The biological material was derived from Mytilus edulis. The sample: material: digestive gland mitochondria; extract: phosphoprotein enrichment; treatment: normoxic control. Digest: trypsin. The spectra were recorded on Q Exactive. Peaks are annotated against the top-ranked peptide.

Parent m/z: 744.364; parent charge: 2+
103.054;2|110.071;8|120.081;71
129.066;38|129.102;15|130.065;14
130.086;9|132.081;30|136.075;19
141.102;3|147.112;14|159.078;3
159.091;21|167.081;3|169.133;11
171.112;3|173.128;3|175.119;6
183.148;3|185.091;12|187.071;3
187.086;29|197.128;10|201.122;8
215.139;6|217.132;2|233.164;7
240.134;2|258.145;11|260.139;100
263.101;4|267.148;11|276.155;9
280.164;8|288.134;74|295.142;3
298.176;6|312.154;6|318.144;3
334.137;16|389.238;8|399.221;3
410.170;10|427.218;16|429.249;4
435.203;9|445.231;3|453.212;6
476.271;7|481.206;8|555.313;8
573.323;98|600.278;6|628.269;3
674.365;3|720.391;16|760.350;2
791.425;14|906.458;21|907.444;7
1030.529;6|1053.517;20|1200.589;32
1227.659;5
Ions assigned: y1 +K at 147.112, y2 +E at 276.155, y3 +I at 389.238, y4 +S at 476.271, y5 +P at 573.323, y6 +F at 720.391, y7 +A at 791.425, y8 +D at 906.458, y9 +F at 1053.517, y10 +F at 1200.589, b2 +TW at 288.134, b3 +F at 435.203, y1-H2O at 129.102, y1-NH3 at 130.086, y2-H2O at 258.145, y5-H2O at 555.313, a2 at 260.139, int DA-CO at 159.078, int PS-H2O at 167.081, int SI-CO at 173.128, int PS at 185.091, int DA at 187.071, int SI at 201.122, int FD at 263.101, int FF-CO at 267.148, int PSI-H2O at 280.164, int FF at 295.142, int PSI at 298.176, int FDA at 334.137, int FFD at 410.170, int PSIE at 427.218, int FFDA at 481.206, immonium F at 120.081, immonium W at 159.091
Top candidate: TWFFDAFPSIEK (99%)
Formula: C74H98N14O19
Theoretical neutral mass: 1486.7133 Da
Share of listed intensity explained: 73%
Protein: Protein ABHD13 (MEDL_51481, A0A8S3U7F4)
Residues: 208-219
Taxon: Mytilus edulis
Observed mass: 1486.713 Da